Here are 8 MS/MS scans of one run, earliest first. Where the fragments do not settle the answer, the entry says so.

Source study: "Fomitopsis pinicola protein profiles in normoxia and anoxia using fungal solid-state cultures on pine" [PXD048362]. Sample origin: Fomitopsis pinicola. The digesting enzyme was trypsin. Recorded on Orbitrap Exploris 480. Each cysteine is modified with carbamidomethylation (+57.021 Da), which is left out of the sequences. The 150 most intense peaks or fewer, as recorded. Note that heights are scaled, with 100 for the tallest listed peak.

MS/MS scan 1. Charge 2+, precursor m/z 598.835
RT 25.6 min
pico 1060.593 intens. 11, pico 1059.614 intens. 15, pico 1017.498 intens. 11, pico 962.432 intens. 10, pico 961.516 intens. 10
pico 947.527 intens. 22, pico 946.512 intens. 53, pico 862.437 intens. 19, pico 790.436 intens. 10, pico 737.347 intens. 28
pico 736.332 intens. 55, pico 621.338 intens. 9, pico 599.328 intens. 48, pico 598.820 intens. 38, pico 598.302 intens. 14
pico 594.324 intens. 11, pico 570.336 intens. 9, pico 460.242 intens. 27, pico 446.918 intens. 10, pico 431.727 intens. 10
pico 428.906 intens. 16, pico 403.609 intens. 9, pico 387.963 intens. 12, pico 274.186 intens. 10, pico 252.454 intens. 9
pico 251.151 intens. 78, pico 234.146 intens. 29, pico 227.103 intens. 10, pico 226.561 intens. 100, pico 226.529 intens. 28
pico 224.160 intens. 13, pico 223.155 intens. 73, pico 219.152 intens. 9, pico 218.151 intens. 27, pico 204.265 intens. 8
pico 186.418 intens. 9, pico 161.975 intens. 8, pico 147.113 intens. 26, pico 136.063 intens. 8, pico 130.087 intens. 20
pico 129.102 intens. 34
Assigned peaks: 147.113 -> y1, 218.151 -> y2, 790.436 -> y8, 1059.614 -> y11, 251.151 -> b2, 621.338 -> b6, 129.102 -> y1-H2O, 130.087 -> y1-NH3, 862.437 -> b9-H2O, 431.727 -> b9-H2O++, 961.516 -> b10-H2O, 223.155 -> a2, 219.152 -> y2 M+1, 224.160 -> a2 M+1
Top hit: HLGVVDASTVAK [99%]

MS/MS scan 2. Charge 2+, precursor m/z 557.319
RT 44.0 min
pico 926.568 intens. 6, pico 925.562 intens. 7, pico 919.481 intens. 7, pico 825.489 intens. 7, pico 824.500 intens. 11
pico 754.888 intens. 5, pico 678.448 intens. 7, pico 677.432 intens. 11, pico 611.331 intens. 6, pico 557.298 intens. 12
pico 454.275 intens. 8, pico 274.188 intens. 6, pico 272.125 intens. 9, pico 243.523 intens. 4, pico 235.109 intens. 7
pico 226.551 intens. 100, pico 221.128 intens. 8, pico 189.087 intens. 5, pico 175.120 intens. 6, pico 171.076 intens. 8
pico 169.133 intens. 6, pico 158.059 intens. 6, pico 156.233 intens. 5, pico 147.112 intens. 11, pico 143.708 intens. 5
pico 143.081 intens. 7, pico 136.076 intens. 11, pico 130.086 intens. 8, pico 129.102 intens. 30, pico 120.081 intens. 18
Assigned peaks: 147.112 -> y1, 677.432 -> y6, 824.500 -> y7, 925.562 -> y8, 189.087 -> b2, 129.102 -> y1-H2O, 130.086 -> y1-NH3, 454.275 -> y8-H2O++, 171.076 -> b2-H2O, 272.125 -> b3-H2O, 120.081 -> imm F, 926.568 -> y8 M+1
Top hit: STTFAAIFKK [90%]

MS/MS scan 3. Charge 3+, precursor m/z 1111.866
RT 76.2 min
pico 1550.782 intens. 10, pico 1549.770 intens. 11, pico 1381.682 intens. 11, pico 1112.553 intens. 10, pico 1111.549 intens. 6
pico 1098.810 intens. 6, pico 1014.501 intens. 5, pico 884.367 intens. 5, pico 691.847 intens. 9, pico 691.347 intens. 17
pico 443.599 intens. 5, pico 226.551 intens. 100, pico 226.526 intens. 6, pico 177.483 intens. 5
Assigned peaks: 1014.501 -> y10, 1381.682 -> y14, 691.347 -> y14++, 1549.770 -> y16, 884.367 -> b8, 691.847 -> y14++ M+1, 1550.782 -> y16 M+1
Top hit: YVGSGQYEPLYDQVGGAPAPGVNYGATGGAYVR [60%]

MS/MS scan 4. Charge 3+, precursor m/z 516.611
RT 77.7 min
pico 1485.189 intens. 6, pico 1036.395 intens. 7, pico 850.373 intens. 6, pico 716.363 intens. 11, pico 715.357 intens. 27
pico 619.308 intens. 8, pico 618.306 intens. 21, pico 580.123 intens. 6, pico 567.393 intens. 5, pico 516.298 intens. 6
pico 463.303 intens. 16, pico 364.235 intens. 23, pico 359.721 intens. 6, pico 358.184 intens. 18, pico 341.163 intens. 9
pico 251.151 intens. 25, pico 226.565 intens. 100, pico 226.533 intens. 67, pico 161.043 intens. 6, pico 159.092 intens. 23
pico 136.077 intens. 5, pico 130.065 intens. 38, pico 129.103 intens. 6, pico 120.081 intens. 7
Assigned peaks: 618.306 -> y5, 715.357 -> y6, 358.184 -> y6++, 251.151 -> b2, 364.235 -> b3, 463.303 -> b4, 129.103 -> y1-H2O, 341.163 -> internal PGW, 159.092 -> imm W, 619.308 -> y5 M+1, 716.363 -> y6 M+1
Top hit: IHLVPWSPPGWMK [85%]

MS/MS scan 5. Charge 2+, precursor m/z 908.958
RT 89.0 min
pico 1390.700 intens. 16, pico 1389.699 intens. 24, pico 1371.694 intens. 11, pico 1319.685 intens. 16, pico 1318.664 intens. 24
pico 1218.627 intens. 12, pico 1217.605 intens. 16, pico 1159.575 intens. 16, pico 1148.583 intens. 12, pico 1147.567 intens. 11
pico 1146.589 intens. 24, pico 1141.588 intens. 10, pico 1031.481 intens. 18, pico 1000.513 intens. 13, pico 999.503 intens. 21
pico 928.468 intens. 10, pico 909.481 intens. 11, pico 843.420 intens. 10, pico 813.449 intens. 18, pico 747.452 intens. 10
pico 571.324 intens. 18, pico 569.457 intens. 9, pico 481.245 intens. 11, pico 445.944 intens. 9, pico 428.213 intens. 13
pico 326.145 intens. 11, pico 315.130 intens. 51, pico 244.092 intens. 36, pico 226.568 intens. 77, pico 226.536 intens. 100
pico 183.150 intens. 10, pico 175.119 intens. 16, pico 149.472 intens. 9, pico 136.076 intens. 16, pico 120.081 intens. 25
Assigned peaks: 175.119 -> y1, 571.324 -> y5, 813.449 -> y7, 928.468 -> y8, 999.503 -> y9, 1146.589 -> y10, 1217.605 -> y11, 1318.664 -> y12, 1389.699 -> y13, 244.092 -> b2, 315.130 -> b3, 428.213 -> b4, 1371.694 -> y13-H2O, 481.245 -> b5-H2O, 120.081 -> imm F, 1000.513 -> y9 M+1, 1390.700 -> y13 M+1
Top hit: DQALATAFADEIGPEIR [99%]

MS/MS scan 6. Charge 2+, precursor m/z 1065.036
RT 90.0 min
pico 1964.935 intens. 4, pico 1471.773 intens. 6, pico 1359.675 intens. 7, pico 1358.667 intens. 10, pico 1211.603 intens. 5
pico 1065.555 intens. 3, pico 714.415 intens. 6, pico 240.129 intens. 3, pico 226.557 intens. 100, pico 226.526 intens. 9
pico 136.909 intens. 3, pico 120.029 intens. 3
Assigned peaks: 714.415 -> y6, 1211.603 -> y10, 1358.667 -> y11, 1471.773 -> y12, 1359.675 -> y11 M+1
Top hit: AAASQASALFGNYYPELLSR [60%]

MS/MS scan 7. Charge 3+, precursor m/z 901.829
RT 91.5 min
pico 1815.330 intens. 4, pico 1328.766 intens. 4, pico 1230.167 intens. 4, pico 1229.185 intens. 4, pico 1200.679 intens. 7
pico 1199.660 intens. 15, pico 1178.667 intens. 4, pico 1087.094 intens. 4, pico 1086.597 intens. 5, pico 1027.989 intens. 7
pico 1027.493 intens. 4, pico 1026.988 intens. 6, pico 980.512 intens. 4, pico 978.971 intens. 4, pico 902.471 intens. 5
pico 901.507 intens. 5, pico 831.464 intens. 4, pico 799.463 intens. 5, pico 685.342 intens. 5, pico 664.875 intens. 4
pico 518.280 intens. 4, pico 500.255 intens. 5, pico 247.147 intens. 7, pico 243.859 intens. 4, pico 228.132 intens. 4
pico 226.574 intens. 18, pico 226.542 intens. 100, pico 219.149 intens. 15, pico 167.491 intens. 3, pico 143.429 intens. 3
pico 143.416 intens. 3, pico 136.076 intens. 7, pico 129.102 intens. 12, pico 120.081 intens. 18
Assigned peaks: 831.464 -> y8, 1178.667 -> y23++, 1229.185 -> y24++, 247.147 -> b2, 129.102 -> y1-H2O, 219.149 -> a2, 120.081 -> imm F
Top hit: VFTGQNVFVDGVLKPATVVVDLNSGK [60%]

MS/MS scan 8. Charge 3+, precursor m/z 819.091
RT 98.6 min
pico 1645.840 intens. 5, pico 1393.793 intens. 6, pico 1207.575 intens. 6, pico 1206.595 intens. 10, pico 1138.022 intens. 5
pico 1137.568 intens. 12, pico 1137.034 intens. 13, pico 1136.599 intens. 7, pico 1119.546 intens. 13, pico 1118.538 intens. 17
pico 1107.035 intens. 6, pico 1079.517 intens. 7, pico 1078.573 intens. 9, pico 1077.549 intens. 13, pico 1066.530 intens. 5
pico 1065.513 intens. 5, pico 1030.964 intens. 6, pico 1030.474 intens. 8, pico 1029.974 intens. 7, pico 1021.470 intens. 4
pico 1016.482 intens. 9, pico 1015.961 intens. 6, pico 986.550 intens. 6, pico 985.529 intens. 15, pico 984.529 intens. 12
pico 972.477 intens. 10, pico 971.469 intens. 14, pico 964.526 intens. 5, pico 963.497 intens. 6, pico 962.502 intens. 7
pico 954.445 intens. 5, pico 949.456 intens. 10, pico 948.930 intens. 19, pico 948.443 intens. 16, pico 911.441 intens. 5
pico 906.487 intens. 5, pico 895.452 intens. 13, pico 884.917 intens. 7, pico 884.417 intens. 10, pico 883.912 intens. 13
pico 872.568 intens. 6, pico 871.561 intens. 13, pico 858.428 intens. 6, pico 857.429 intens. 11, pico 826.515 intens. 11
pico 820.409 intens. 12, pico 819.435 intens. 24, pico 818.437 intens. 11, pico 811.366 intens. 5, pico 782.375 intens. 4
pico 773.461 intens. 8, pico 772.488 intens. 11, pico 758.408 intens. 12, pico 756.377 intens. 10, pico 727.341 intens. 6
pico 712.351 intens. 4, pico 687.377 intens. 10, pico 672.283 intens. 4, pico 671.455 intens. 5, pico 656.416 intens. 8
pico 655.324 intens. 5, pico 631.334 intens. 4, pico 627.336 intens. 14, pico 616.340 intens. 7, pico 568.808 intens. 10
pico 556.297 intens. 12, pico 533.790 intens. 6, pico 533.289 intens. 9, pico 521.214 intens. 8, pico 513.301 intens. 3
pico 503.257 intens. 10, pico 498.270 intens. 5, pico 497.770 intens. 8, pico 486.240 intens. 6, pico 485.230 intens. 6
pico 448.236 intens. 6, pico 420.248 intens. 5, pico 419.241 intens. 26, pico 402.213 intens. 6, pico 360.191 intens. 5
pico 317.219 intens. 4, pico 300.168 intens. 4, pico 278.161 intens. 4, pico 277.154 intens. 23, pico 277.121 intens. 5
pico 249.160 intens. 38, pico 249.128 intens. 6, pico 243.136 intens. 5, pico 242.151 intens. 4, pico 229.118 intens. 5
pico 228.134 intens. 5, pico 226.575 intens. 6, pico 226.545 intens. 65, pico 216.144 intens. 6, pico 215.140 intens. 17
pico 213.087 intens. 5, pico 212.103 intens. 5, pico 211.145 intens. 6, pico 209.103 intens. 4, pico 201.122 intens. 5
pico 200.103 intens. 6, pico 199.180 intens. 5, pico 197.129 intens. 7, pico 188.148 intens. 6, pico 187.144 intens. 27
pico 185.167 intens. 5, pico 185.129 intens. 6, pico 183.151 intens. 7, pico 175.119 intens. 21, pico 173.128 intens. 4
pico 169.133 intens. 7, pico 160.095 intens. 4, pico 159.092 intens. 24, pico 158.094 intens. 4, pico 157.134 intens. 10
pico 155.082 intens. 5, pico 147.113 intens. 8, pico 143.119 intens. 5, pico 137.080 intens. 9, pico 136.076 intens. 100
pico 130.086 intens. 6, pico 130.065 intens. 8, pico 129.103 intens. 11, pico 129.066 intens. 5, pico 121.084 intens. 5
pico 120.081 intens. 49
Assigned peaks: 175.119 -> y1, 503.257 -> y5, 616.340 -> y6, 687.377 -> y7, 758.408 -> y8, 962.502 -> y10, 1077.549 -> y11, 1206.595 -> y12, 782.375 -> b8, 895.452 -> b9, 448.236 -> b9++, 497.770 -> b10++, 533.289 -> b11++, 1136.599 -> b12, 568.808 -> b12++, 158.094 -> y1-NH3, 486.240 -> y5-NH3, 984.529 -> y21-H2O++, 120.081 -> imm F, 121.084 -> imm F M+1, 498.270 -> b10++ M+1, 533.790 -> b11++ M+1, 963.497 -> y10 M+1
Top hit: DTRPSGPALVAALEDGFAAIGAEAR [99%]